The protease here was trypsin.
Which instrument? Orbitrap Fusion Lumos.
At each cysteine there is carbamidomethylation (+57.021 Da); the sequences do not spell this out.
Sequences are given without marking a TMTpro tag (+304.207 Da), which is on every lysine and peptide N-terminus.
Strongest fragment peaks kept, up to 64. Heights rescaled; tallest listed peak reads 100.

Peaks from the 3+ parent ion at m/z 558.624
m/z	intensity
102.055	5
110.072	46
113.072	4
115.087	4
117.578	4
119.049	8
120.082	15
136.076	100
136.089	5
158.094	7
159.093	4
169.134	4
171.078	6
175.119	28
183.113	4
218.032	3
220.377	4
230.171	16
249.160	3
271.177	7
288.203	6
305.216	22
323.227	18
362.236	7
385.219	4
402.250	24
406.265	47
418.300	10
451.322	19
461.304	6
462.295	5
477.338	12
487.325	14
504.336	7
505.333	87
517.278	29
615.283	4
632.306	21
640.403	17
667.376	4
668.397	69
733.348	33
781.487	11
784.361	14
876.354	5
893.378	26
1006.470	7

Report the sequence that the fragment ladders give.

Precursor record: m/z 558.624 | charge 3+ | neutral mass 1672.850 Da.

y ladder, read from the C-terminal end, beginning with water plus a proton (19.018):
y1 175.119: +156.101 = R
y2 288.203: +113.084 = L/I
y3 402.250: +114.047 = N
y4 517.278: +115.028 = D
y5 632.306: +115.028 = D
y6 733.348: +101.042 = T
y7 893.378: +160.030 = C(+57.02)
y8 1006.470: +113.092 = L/I
Spacing between the final y ion and MH+: 667.39 = an open gap

b series from the N-terminal end, starting value H+ (1.007):
b1 406.265: +405.258 = T with the terminal +304.21
b2 505.333: +99.068 = V
b3 668.397: +163.064 = Y
b4 781.487: +113.090 = L/I

This spectrum was matched to TVYLCTDDNLR, which has a computed mass of 1672.842 Da. The ladders do not distinguish L from I.

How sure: 99%
Ion assignments: 136.076 -> immonium Y, 136.089 -> y2-NH3²⁺, 158.094 -> y1-NH3, 175.119 -> y1, 271.177 -> y2-NH3, 288.203 -> y2, 305.216 -> cleaved tag, 385.219 -> y3-NH3, 402.250 -> y3, 406.265 -> b1, 477.338 -> a2, 487.325 -> b2-H2O, 505.333 -> b2, 517.278 -> y4, 615.283 -> y5-NH3, 632.306 -> y5, 640.403 -> a3, 668.397 -> b3, 733.348 -> y6, 781.487 -> b4, 876.354 -> y7-NH3, 893.378 -> y7, 1006.470 -> y8